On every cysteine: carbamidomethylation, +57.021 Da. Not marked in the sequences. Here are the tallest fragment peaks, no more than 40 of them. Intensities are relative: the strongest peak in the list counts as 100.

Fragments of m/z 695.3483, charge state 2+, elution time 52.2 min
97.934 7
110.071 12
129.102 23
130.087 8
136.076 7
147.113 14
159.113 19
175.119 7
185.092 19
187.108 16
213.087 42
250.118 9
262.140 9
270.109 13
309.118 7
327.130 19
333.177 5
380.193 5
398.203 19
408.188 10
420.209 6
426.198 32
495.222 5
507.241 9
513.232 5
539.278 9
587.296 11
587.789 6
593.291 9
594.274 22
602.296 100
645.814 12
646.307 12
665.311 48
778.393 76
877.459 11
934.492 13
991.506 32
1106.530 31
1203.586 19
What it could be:
1. VSPDGGVIASSSADK - 0.99
Formula: C57H96N16O24 | Monoisotopic mass: 1388.6783 Da | Bond coverage: 14 of 14 | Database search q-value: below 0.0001 | From protein: WD40 repeat-like protein (NEMVEDRAFT_v1g94209, A7RUR9) | Position in protein: 38-52 | Species: Nematostella vectensis | Observed mass: 1388.682 Da | Order taken from the database: none
Fragment annotation:
129.102,y1-H2O
130.087,y1-NH3
147.113,y1
159.113,a2
185.092,int(SP)
187.108,b2
213.087,int(PD)
262.140,y2
270.109,int(PDG)
327.130,int(PDGG)
333.177,y3
420.209,y4
426.198,int(PDGGV)
495.222,b6-H2O
507.241,y5
513.232,b6
593.291,y13-H2O++
594.274,y6
602.296,y13++
645.814,y14++
665.311,y7
778.393,y8
877.459,y9
934.492,y10
991.506,y11
1106.530,y12
1203.586,y13

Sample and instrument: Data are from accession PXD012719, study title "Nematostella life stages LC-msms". The sample under study is from Nematostella vectensis. The peptides come from proteins digested with trypsin. Fragment spectra were generated by HCD and measured on Q Exactive.